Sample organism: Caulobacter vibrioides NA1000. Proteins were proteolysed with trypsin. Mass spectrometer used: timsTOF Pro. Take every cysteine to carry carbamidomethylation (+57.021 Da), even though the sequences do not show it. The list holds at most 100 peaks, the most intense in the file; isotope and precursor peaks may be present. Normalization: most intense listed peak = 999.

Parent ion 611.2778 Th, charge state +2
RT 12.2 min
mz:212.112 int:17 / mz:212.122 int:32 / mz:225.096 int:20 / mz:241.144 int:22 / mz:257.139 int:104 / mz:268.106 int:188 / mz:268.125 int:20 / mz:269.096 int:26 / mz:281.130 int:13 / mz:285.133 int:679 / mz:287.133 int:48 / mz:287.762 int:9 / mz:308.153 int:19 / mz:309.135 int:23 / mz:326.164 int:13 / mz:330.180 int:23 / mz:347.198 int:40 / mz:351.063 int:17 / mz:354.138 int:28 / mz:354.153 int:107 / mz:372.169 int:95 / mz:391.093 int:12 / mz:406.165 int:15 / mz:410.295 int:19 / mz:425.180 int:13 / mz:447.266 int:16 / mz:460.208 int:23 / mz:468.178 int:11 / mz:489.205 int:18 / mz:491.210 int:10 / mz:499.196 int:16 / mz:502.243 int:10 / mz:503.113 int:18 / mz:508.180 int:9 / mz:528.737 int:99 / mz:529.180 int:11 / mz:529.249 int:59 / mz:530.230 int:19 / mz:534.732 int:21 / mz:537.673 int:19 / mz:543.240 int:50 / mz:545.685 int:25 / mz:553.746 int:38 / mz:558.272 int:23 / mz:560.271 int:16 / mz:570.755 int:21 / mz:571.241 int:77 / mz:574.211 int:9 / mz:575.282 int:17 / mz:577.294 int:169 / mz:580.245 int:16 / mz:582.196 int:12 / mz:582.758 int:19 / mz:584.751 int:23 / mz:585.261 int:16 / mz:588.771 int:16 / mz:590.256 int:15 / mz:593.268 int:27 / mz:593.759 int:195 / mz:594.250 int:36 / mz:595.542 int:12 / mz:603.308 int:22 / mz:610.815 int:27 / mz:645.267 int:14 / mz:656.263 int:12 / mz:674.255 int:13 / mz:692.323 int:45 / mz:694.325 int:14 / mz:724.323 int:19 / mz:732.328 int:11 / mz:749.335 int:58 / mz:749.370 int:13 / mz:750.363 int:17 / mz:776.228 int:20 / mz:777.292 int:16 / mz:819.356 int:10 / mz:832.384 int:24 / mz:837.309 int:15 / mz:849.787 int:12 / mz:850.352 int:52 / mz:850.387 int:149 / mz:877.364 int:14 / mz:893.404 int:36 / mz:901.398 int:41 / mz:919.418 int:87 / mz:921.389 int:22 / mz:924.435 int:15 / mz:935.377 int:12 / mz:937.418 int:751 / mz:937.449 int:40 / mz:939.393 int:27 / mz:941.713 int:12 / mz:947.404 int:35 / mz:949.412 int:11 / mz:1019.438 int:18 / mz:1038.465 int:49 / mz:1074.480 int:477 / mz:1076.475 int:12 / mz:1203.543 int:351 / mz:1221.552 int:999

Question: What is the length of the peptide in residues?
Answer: It contains 11 residues.

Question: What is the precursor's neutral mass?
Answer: By the relation M = (m/z − 1.00728) × 2, M is 1220.541 Da.

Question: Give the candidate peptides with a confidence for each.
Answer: FHSTGDTETAR
Assignment confidence: confident, 99%

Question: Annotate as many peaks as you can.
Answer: 225.096 = internal HS; 257.139 = a2; 285.133 = b2; 330.180 = y3-NH3; 347.198 = y3; 354.153 = b3-H2O; 372.169 = b3; 460.208 = y9-H2O²⁺; 502.243 = a5; 528.737 = y10-H2O²⁺; 530.230 = b5; 560.271 = y5-NH3; 577.294 = y5; 645.267 = b6; 692.323 = y6; 732.328 = y7-NH3; 749.335 = y7; 832.384 = y8-H2O; 850.387 = y8; 919.418 = y9-H2O; 937.418 = y9; 1074.480 = y10; 1221.552 = p

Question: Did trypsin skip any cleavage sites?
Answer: None were missed.

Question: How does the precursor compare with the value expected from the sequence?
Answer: Expected m/z 611.2784; deviation -0.9 ppm.

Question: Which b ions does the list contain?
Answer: b2, b3, b5 and b6.

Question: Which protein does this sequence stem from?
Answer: Glycosyltransferase (CCNA_00466, A0A0H3C5G9), residues 137 to 147.